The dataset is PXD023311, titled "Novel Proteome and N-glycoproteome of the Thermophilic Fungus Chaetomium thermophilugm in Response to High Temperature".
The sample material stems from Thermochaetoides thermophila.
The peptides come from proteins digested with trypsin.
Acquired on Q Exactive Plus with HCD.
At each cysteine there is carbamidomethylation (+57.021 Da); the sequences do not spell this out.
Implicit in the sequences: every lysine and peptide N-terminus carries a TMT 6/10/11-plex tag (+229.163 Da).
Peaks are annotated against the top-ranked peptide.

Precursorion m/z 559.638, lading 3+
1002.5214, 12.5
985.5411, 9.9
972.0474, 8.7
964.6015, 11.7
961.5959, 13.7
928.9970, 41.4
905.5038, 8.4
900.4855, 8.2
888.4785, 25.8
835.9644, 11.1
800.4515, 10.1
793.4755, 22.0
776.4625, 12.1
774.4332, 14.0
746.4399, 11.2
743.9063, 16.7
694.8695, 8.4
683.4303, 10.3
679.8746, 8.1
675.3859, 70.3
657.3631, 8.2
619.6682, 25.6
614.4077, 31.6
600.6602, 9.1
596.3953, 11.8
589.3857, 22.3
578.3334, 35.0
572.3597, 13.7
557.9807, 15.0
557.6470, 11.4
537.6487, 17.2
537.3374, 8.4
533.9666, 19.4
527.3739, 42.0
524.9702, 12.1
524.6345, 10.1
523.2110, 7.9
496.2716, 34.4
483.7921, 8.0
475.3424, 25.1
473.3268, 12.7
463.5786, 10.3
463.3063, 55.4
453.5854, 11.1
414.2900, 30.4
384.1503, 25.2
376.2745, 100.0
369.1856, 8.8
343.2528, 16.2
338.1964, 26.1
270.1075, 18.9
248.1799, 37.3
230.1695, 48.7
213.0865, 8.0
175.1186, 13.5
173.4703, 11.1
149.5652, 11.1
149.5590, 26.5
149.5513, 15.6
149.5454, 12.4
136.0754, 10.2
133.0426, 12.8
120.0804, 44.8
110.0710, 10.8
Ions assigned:
y1 +K: 376.2745
y2 +S: 463.3063
y3 +D: 578.3334
y4 +P: 675.3859
y4++: 338.1964
b1 +L: 343.2528
b2 +A: 414.2900
b3 +L: 527.3739
b4 +S: 614.4077
b5 +C: 774.4332
b6 +N: 888.4785
b7 +N: 1002.5214
b4-H2O: 596.3953
a5: 746.4399
imm(C(cam)): 133.0426
tag ion: 230.1695
ID: LALSCNNPDSK - secure, 99%
Mods: only the fixed ones; Formula: C65[13C]8H123N17[15N]2O23S; Backbone bonds with an ion: 10 of 10; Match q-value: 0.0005; Protein: Putative paired amphipathic helix protein (CTHT_0054930, G0SBV5); Taxon: Chaetomium thermophilum; Residues whose order the peaks leave open: none